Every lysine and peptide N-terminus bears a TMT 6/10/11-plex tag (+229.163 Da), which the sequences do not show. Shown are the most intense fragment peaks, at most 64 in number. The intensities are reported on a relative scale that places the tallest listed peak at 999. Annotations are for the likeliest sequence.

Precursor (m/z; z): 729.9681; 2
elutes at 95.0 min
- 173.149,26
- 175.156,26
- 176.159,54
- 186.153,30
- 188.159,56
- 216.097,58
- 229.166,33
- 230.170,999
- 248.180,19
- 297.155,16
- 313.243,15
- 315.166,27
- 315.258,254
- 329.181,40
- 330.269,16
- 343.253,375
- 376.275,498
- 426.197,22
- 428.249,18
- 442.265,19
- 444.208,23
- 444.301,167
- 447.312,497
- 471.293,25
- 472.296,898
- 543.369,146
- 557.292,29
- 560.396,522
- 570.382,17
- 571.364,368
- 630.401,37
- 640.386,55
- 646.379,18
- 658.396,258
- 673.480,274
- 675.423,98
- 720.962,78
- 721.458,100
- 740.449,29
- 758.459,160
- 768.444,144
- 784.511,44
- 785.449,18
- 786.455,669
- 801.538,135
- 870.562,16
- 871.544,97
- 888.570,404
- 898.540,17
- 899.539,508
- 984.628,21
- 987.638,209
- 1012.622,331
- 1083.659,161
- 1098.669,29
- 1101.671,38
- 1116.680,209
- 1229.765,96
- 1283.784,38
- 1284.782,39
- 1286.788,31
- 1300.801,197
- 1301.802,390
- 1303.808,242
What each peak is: y1 +K 376.28 | y2 +A 447.31 | y3 +L 560.40 | y4 +I 673.48 | y5 +Q 801.54 | y6 +S 888.57 | y7 +V 987.64 | y8 +E 1116.68 | b1 +L 343.25 | b2 +E 472.30 | b3 +V 571.36 | b4 +S 658.40 | b5 +Q 786.46 | b6 +I 899.54 | b7 +L 1012.62 | b8 +A 1083.66 | y5-NH3 784.51 | y6-H2O 870.56 | y6-NH3 871.54 | y8-H2O 1098.67 | b4-H2O 640.39 | b5-H2O 768.44 | a1 315.26 | a2 444.30 | a3 543.37 | a4 630.40 | a5 758.46 | a7 984.63 | precursor-H2O++ 720.96 | precursor-NH3++ 721.46 | int SQ 216.10 | int VSQ-H2O 297.16 | int VSQ 315.17 | int SQI 329.18 | int VSQI 428.25 | int SQIL 442.27 | int EVSQ 444.21 | cleaved tag 230.17
Suggested sequence: LEVSQILAK (high, 99%)
Modified residues: only the fixed ones | Elemental formula: C61[13C]8H121N13[15N]2O18 | Share of listed intensity explained: 85% | Backbone bonds with an ion: 8 of 8 | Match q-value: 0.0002 | Taxon: Drosophila melanogaster | Precursor neutral mass: 1457.922 Da

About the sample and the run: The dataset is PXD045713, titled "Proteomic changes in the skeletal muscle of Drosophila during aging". Species of origin: Drosophila melanogaster. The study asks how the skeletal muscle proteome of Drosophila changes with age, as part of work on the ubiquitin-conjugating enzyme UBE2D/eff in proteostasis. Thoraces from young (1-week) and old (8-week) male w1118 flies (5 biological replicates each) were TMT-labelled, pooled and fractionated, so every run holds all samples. Sample conditions: run type: fraction series; strain: w1118; material: thorax (skeletal muscle), male; mixed conditions: age 1 week and 8 weeks; fraction: 5. Cleaved with trypsin. How were the spectra acquired? On Orbitrap Fusion, using HCD.